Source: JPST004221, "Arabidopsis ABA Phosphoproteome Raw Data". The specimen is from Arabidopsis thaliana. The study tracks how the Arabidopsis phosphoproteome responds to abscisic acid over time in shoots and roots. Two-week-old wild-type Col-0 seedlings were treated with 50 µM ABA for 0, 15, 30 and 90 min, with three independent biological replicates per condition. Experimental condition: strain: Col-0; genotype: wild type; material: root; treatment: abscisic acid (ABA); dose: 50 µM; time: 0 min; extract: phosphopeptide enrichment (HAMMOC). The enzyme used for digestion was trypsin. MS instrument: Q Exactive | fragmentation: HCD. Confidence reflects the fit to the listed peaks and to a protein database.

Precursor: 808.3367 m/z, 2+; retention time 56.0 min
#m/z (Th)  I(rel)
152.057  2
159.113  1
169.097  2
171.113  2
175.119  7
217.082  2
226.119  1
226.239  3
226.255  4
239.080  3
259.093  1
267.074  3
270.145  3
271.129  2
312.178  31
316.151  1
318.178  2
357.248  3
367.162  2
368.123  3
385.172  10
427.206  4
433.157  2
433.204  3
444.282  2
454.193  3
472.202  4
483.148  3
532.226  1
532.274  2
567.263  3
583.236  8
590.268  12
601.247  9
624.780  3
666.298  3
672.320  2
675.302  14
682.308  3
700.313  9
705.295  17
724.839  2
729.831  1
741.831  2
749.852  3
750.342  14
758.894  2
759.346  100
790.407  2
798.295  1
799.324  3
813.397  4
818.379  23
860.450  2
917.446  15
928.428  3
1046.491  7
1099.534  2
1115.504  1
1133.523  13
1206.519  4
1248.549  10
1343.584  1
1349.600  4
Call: S[Phospho]VTDSEVLDYDHR [very high, 99%]
PTMs: phosphorylation on S1; Elemental formula: C64H99N18O29P; Precursor error: +1.6 ppm; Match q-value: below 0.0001; Protein match: Pleckstrin homology domain-containing protein 1 (PH1, Q9ST43); Position in protein: 132-144; Measured neutral mass: 1614.659 Da; Order taken from the database: none
Ions assigned: 169.097 (b2-H3PO4); 175.119 (y1); 217.082 (internal-TD); 239.080 (a2); 267.074 (b2); 270.145 (b3-H3PO4); 312.178 (y2); 316.151 (internal-VTD); 368.123 (b3); 385.172 (b4-H3PO4); 427.206 (y3); 433.157 (internal-TDSE); 472.202 (b5-H3PO4); 483.148 (b4); 567.263 (y9^2); 590.268 (y4); 601.247 (b6-H3PO4); 624.780 (y10^2); 666.298 (y11-H2O^2); 675.302 (y11^2); 700.313 (b7-H3PO4); 705.295 (y5); 724.839 (y12^2); 759.346 (prec-H3PO4^2); 798.295 (b7); 799.324 (prec-H2O^2); 813.397 (b8-H3PO4); 818.379 (y6); 917.446 (y7); 928.428 (b9-H3PO4); 1046.491 (y8); 1115.504 (y9-H2O); 1133.523 (y9); 1206.519 (b11-H3PO4); 1248.549 (y10); 1343.584 (b12-H3PO4); 1349.600 (y11)